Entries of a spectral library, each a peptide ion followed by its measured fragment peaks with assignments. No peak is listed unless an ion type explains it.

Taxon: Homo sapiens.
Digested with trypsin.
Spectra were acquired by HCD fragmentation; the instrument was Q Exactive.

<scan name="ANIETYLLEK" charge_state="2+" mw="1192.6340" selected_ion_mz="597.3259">
<mz_array>102.055 129.102 130.086 136.075 147.112 158.092 169.060 186.087 199.180 200.139 215.138 227.174 228.134 243.133 258.144 265.117 271.176 276.154 282.143 299.171 378.202 389.238 394.162 502.321 507.244 665.387 766.433 877.465 895.474 1008.557</mz_array>
<intensity_array>145 250 118 275 219 82 218 1000 117 122 131 53 55 130 95 78 51 144 47 106 89 190 55 106 79 100 422 102 379 205</intensity_array>
<assignment>"immonium E" "y1-H2O" "y1-NH3" "immonium Y" "y1" "a2" "b2-NH3" "b2" "internal LL-CO" "internal NI-CO" "internal IE-CO" "internal LL" "internal NI" "internal IE" "y2-H2O" "internal TY" "a3" "y2" "b3-NH3" "b3" "internal TYL" "y3" "internal ETY" "y4" "internal IETY" "y5" "y6" "y7-H2O" "y7" "y8"</assignment>
</scan>
Probability: 0.99

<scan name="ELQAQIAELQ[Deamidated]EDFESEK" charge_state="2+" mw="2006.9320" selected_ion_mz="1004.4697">
<mz_array>101.071 120.080 129.102 147.112 200.102 215.138 225.122 242.149 243.133 313.185 328.159 353.181 363.186 371.192 424.217 441.244 442.228 492.228 552.276 553.269 570.287 639.287 665.359 683.372 874.404 883.355 1012.404 1125.488 1236.527 1254.537 1325.571 1438.660 1549.690 1566.708 1637.755</mz_array>
<intensity_array>594 219 259 178 226 278 239 211 171 136 231 877 280 450 481 143 321 121 239 149 272 225 141 198 92 202 364 368 75 381 1000 431 123 152 180</intensity_array>
<assignment>"immonium Q" "immonium F" "y1-H2O" "y1" "internal QA" "a2" "b2-H2O" "internal LQ" "b2" "internal LQA" "internal QAQ" "b3-H2O" "y3" "b3" "b4-H2O" "internal LQAQ" "b4" "y4" "b5-H2O" "b5-NH3" "b5" "y5" "b6-H2O" "b6" "y15-H2O++" "y7" "y8" "y9" "y10-H2O" "y10" "y11" "y12" "y13-NH3" "y13" "y14"</assignment>
</scan>
Probability: 0.99

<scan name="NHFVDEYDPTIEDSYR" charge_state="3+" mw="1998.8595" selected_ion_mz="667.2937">
<mz_array>102.055 110.071 120.081 136.075 171.112 175.119 181.096 197.128 199.107 215.139 235.082 245.074 252.108 279.097 399.176 425.212 490.736 498.245 540.238 613.269 669.280 742.309 782.359 883.409 962.456 980.465 1020.401</mz_array>
<intensity_array>375 511 286 1000 188 523 136 104 177 131 156 91 458 126 326 268 238 158 229 159 542 338 537 263 133 343 219</intensity_array>
<assignment>"immonium E" "immonium H" "immonium F" "immonium Y" "internal PT-CO" "y1" "internal PT-H2O" "internal TI-H2O" "internal PT" "internal TI" "b2-NH3" "internal DE" "b2" "internal YD" "b3" "y3" "y8++" "b4" "y4" "b5" "y5" "b6" "y6" "y7" "y8-H2O" "y8" "b8"</assignment>
</scan>
Probability: 0.99